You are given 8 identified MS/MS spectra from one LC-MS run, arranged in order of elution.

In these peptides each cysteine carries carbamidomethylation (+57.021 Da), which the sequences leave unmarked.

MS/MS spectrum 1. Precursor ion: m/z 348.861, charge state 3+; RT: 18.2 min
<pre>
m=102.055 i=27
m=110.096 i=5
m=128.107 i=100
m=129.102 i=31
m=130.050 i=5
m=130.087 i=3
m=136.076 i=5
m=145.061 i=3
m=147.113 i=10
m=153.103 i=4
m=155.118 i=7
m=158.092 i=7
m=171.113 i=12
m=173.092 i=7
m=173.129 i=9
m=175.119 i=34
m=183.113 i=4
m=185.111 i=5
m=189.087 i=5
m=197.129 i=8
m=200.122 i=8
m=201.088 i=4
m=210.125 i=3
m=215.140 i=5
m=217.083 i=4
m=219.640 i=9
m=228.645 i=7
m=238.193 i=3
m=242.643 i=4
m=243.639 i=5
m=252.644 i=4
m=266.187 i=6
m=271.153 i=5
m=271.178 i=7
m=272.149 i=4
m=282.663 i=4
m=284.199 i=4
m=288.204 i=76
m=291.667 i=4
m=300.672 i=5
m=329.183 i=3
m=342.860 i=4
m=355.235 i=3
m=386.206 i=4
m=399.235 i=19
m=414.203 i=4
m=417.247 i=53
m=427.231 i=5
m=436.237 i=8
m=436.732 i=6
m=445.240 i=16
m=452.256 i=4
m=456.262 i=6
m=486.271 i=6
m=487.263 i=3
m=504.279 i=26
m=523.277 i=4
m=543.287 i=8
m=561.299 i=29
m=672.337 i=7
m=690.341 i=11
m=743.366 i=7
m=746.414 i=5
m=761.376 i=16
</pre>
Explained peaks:
175.119: y1
288.204: y2
417.247: y3
504.279: y4
252.644: y4 2+
561.299: y5
690.341: y6
761.376: y7
445.240: y8 2+
284.199: b2
355.235: b3
242.643: b4 2+
271.153: b5 2+
158.092: y1-NH3
271.178: y2-NH3
399.235: y3-H2O
200.122: y3-H2O 2+
486.271: y4-H2O
243.639: y4-H2O 2+
543.287: y5-H2O
272.149: y5-H2O 2+
672.337: y6-H2O
743.366: y7-H2O
436.237: y8-H2O 2+
436.732: y8-NH3 2+
266.187: b2-H2O
128.107: a1
342.860: p-H2O 3+
145.061: int(GS)
173.092: int(AE-CO)
189.087: int(SE-CO)
201.088: int(AE)
217.083: int(SE)
329.183: int(KAE)
386.206: int(KAEG)
102.055: E immonium
Candidates:
- (ac)-LKAEGSEIR (99%)
Bond coverage: 8 of 8 | Taxon: Homo sapiens | Observed mass: 1043.561 Da

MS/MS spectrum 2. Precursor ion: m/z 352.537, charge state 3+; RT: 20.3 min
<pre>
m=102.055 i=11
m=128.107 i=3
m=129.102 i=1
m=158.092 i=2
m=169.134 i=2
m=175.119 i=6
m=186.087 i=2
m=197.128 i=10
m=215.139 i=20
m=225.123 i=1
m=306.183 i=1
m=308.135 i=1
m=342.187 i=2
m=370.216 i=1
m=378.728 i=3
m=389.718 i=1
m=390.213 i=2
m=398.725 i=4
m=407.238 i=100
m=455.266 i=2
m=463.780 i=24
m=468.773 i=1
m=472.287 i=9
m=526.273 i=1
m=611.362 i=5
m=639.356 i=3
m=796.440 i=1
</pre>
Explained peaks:
175.119: y1
472.287: y4
378.728: y6 2+
407.238: y7 2+
463.780: y8 2+
158.092: y1-NH3
455.266: y4-NH3
611.362: y5-NH3
306.183: y5-NH3 2+
370.216: y6-NH3 2+
796.440: y7-NH3
398.725: y7-NH3 2+
225.123: b2-H2O
102.055: a1
215.139: a2
186.087: int(GQ)
342.187: int(GQR)
Candidates:
- (ac)-SLGQRPSLR (99%)
Bond coverage: 5 of 8 | Taxon: Homo sapiens | Observed mass: 1054.589 Da

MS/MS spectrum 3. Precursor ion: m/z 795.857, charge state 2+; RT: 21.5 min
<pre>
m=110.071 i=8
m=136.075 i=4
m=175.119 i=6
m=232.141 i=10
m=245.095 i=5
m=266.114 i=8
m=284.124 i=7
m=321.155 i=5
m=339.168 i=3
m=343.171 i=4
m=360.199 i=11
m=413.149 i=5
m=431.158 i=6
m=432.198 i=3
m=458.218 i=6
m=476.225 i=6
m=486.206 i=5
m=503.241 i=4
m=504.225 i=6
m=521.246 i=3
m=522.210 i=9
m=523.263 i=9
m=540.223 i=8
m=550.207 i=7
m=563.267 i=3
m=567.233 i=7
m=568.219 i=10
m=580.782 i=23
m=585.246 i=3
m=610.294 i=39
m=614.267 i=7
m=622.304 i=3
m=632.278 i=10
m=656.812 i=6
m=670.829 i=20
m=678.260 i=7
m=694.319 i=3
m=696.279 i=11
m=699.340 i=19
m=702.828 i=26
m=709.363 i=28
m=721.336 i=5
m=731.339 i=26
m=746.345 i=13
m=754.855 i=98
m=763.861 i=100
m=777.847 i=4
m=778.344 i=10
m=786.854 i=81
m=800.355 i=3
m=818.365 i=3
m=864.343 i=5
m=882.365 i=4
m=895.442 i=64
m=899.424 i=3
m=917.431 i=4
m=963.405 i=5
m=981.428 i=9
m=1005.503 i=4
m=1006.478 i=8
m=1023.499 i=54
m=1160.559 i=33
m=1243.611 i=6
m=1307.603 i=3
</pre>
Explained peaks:
175.119: y1
232.141: y2
360.199: y3
523.263: y4
610.294: y5
709.363: y6
895.442: y7
1023.499: y8
1160.559: y9
580.782: y9 2+
1307.603: y10
702.828: y11 2+
731.339: y12 2+
284.124: b3
431.158: b4
568.219: b5
696.279: b6
882.365: b7
981.428: b8
343.171: y3-NH3
1006.478: y8-NH3
670.829: y11-CH4SO 2+
694.319: y11-NH3 2+
699.340: y12-CH4SO 2+
266.114: b3-H2O
413.149: b4-H2O
550.207: b5-H2O
632.278: b6-CH4SO
864.343: b7-H2O
917.431: b8-CH4SO
540.223: a5
763.861: p-CH4SO 2+
786.854: p-H2O 2+
245.095: int(PM(ox))
110.071: H immonium
136.075: Y immonium
Candidates:
- EGPM(ox)HQWVSYQGR (99%)
Bond coverage: 12 of 12 | Taxon: Homo sapiens | Observed mass: 1589.699 Da

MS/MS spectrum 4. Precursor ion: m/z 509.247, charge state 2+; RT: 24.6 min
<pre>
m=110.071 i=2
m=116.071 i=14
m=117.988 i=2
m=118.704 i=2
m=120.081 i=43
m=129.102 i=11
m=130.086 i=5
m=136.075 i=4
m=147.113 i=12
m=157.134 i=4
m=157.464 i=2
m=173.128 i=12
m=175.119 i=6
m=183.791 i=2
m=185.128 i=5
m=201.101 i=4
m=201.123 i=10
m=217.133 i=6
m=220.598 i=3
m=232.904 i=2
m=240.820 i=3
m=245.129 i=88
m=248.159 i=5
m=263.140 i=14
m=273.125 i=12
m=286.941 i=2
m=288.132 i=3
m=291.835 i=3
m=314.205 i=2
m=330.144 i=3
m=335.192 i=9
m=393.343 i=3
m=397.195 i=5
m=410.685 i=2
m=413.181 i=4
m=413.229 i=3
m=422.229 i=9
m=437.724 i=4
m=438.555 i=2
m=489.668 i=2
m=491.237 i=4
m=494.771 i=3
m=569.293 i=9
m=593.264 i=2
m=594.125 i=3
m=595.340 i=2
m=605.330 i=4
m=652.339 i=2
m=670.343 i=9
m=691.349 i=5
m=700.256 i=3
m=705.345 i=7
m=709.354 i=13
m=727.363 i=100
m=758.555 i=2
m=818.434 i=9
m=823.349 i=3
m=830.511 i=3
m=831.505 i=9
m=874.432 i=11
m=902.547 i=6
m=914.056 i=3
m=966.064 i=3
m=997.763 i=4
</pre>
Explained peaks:
147.113: y1
248.159: y2
335.192: y3
422.229: y4
569.293: y5
670.343: y6
727.363: y7
874.432: y8
437.724: y8 2+
129.102: y1-H2O
130.086: y1-NH3
652.339: y6-H2O
709.354: y7-H2O
273.125: b2-H2O
330.144: b3-H2O
116.071: a1
263.140: a2
120.081: F immonium
Candidates:
- (ac)-TFGTFSSTK (99%)
Bond coverage: 8 of 8 | Taxon: Homo sapiens | Observed mass: 1016.479 Da

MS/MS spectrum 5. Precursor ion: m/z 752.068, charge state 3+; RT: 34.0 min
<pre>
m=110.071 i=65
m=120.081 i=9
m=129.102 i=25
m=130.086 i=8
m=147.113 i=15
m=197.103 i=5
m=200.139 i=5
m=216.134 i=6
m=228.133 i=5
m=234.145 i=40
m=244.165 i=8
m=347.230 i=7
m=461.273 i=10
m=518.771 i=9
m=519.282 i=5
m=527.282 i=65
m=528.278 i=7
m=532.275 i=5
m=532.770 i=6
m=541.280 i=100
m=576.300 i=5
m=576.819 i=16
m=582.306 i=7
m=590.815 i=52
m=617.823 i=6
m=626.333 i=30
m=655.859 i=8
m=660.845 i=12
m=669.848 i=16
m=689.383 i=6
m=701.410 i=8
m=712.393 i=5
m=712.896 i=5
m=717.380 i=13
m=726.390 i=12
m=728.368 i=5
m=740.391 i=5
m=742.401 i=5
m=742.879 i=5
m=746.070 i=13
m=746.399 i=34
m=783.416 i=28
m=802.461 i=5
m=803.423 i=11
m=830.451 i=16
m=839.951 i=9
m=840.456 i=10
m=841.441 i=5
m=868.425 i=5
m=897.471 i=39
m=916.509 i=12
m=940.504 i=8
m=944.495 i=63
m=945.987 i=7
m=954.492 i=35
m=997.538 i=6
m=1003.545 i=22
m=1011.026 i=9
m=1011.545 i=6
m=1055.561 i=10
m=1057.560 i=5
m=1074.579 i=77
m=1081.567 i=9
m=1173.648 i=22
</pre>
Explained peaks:
147.113: y1
234.145: y2
347.230: y3
461.273: y4
576.300: y5
689.383: y6
803.423: y7
916.509: y8
1003.545: y9
1074.579: y10
1173.648: y11
655.859: y12 2+
701.410: b7
830.451: b8
944.495: b9
541.280: b10 2+
590.815: b11 2+
626.333: b12 2+
669.848: b13 2+
726.390: b14 2+
783.416: b15 2+
839.951: b16 2+
897.471: b17 2+
954.492: b18 2+
1011.026: b19 2+
129.102: y1-H2O
130.086: y1-NH3
216.134: y2-H2O
1057.560: y10-NH3
197.103: b2-NH3
532.275: b10-H2O 2+
532.770: b10-NH3 2+
582.306: b11-NH3 2+
617.823: b12-NH3 2+
660.845: b13-H2O 2+
717.380: b14-H2O 2+
945.987: b18-NH3 2+
802.461: a8
746.070: p-H2O 3+
746.399: p-NH3 3+
200.139: int(LN-CO)
228.133: int(LN)
110.071: H immonium
120.081: F immonium
840.456: b16 2+ M+1
Candidates:
- GRLFVGAENHVASLNLDNISK (99%)
Bond coverage: 14 of 20 | Taxon: Homo sapiens | Observed mass: 2253.182 Da

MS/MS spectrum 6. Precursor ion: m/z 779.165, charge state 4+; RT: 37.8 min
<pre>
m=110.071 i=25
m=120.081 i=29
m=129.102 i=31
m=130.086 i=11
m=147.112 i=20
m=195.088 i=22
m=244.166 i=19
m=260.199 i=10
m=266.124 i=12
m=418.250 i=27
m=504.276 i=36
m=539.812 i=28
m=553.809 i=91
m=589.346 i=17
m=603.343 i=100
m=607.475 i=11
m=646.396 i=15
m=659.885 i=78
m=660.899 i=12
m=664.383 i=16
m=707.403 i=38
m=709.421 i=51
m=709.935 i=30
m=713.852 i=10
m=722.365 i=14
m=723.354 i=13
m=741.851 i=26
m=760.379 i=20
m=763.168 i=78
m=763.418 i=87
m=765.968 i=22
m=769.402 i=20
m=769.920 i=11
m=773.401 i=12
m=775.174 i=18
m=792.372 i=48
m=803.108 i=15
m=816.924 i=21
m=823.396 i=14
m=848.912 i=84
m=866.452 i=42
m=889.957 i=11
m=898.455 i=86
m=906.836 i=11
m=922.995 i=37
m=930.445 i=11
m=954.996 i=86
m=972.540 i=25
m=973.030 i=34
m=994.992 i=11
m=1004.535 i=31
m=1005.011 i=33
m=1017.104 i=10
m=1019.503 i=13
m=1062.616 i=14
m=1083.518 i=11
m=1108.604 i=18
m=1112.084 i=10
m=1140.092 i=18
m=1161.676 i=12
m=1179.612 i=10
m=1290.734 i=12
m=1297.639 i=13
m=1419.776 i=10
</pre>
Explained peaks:
741.851: y13 2+
792.372: y14 2+
848.912: y15 2+
898.455: y16 2+
954.996: y17 2+
1004.535: y18 2+
1140.092: y21 2+
760.379: y21 3+
707.403: b6
418.250: b7 2+
504.276: b9 2+
553.809: b10 2+
603.343: b11 2+
659.885: b12 2+
709.421: b13 2+
765.968: b14 2+
816.924: y15-CH4SO 2+
866.452: y16-CH4SO 2+
922.995: y17-CH4SO 2+
763.168: p-CH4SO 4+
120.081: F immonium
763.418: p-CH4SO 4+ M+1
Candidates:
- ARGFFKKGDVVIVLTGWRPGSGFTNTM(ox)R (90%)
Bond coverage: 9 of 27 | Taxon: Homo sapiens | Observed mass: 3112.631 Da

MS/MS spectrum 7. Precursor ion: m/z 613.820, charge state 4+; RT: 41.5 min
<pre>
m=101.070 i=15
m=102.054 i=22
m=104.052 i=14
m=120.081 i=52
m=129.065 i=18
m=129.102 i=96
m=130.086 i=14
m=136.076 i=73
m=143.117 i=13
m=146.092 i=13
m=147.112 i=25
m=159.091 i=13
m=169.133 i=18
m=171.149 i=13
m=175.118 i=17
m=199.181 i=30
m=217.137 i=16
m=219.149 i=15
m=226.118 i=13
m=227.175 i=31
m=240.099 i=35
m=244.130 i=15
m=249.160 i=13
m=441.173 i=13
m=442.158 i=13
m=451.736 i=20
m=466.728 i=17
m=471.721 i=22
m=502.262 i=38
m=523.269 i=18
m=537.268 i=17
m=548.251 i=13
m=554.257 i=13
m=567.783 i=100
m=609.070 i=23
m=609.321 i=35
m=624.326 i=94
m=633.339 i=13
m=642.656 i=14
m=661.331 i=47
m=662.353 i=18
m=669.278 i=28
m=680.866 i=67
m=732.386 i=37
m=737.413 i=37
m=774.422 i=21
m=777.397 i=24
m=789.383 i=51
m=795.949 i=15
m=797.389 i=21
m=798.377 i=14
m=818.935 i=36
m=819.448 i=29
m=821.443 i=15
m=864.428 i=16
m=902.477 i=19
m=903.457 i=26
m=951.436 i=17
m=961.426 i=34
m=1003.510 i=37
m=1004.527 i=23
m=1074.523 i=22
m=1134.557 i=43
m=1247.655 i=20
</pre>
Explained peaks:
147.112: y1
661.331: y5
789.383: y6
902.477: y7
451.736: y7 2+
1003.510: y8
502.262: y8 2+
1134.557: y9
567.783: y9 2+
1247.655: y10
624.326: y10 2+
680.866: y11 2+
737.413: y12 2+
818.935: y13 2+
732.386: y18 3+
129.102: y1-H2O
130.086: y1-NH3
240.099: b2-NH3
441.173: b4-H2O
442.158: b4-NH3
554.257: b5-H2O
669.278: b6-H2O
797.389: b7-H2O
798.377: b7-NH3
961.426: b8-NH3
1074.523: b9-NH3
537.268: b9-H2O 2+
101.070: a1
609.070: p-H2O 4+
609.321: p-NH3 4+
199.181: int(II-CO)
227.175: int(II)
244.130: int(DK)
102.054: E immonium
104.052: M immonium
136.076: Y immonium
Candidates:
- QQSDLDKYIILMTLQDRNEK selected as M+1 (90%)
Bond coverage: 11 of 19 | Taxon: Homo sapiens | Observed mass: 2451.251 Da (M+1 peak)

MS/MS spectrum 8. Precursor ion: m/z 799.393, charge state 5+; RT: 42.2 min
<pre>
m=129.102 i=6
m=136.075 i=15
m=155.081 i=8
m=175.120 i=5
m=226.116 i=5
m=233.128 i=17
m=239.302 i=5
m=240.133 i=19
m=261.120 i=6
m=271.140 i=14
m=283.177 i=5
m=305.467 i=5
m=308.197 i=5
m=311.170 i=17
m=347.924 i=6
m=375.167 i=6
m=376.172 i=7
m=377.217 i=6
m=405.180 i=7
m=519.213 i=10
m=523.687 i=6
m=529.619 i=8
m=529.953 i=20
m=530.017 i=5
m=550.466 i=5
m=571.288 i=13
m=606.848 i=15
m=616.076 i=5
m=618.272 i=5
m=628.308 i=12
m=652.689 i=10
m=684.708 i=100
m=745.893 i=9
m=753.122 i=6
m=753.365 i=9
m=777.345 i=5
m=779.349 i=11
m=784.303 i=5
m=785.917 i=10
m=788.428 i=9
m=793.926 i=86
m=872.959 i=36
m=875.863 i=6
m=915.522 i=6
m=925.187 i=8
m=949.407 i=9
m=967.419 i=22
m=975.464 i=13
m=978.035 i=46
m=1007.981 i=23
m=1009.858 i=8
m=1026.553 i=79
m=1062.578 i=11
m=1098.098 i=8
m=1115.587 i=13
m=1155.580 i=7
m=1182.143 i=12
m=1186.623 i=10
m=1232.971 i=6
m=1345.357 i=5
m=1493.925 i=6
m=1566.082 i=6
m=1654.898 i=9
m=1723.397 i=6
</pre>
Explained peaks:
175.120: y1
606.848: y10 2+
793.926: y13 2+
529.619: y13 3+
872.959: y15 2+
978.035: y17 2+
1026.553: y18 2+
684.708: y18 3+
155.081: b2
405.180: b4
519.213: b5
779.349: b7
967.419: b9
949.407: b9-H2O
240.133: int(PAA)
308.197: int(PPL)
311.170: int(PAAA)
375.167: int(NPY)
571.288: int(PYPAAA)
136.075: Y immonium
Candidates:
- GPYSNPYSTPYSGPYPAAAPPLSAPNYPTISRPLICR (90%)
Bond coverage: 11 of 36 | Taxon: Homo sapiens | Observed mass: 3991.929 Da

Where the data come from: Sample: Homo sapiens. Proteolysis: trypsin. MS2 fragmentation method: HCD.